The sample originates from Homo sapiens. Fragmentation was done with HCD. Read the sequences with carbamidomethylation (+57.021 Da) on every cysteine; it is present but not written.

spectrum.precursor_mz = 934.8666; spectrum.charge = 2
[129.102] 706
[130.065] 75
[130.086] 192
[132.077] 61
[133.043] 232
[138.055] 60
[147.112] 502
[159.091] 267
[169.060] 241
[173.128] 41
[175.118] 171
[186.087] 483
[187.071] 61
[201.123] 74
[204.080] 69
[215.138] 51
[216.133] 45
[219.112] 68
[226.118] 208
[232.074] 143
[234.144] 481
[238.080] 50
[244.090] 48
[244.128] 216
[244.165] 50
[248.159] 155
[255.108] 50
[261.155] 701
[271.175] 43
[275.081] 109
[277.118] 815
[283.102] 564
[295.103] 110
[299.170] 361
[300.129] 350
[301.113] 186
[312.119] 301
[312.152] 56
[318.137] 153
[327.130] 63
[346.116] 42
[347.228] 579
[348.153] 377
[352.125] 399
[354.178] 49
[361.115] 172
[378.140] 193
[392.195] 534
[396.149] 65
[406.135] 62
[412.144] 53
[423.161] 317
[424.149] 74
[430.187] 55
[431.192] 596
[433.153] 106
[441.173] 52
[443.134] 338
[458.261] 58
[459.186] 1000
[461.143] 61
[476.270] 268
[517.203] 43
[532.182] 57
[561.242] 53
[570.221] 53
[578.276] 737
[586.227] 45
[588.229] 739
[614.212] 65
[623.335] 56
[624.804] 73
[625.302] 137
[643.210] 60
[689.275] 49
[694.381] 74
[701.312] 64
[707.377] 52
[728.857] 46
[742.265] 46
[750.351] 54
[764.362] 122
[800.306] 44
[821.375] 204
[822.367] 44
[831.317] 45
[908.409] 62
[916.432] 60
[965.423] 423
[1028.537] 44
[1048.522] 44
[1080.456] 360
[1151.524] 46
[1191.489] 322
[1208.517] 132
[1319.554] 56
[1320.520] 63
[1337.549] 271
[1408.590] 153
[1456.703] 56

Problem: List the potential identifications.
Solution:
1. EGNCAEQDGSGWWMNK (confident)

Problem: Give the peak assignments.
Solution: 578.276 [y4]; 129.102 [y1-H2O]; 261.155 [y2]; 283.102 [b3-H2O]; 392.195 [y3]; 147.112 [y1]; 965.423 [y8]; 1080.456 [y9]; 443.134 [b4-H2O]; 1191.489 [y10-NH3]; 1337.549 [y11]; 159.091 [W immonium]; 169.060 [b2-H2O]; 133.043 [C(cam) immonium]; 244.128 [y2-NH3]; 821.375 [y6]; 130.086 [y1-NH3]; 301.113 [b3]; 361.115 [int. CAE]; 1408.590 [y12]; 1208.517 [y10]; 764.362 [y5]; 1320.520 [y11-NH3]; 908.409 [y7]; 187.071 [b2]; 461.143 [b4]; 643.210 [b6-H2O]; 532.182 [b5]; 1319.554 [y11-H2O]; 430.187 [int. GWW]; 561.242 [y4-NH3]; 346.116 [int. NCA]

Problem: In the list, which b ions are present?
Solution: b2, b3, b4 and b5.

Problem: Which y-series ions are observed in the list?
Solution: y1, y2, y3, y4, y5, y6, y7, y8, y9, y10, y11 and y12.

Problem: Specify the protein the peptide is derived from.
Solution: Fibrinogen gamma chain (FGG, P02679), residues 349 to 364.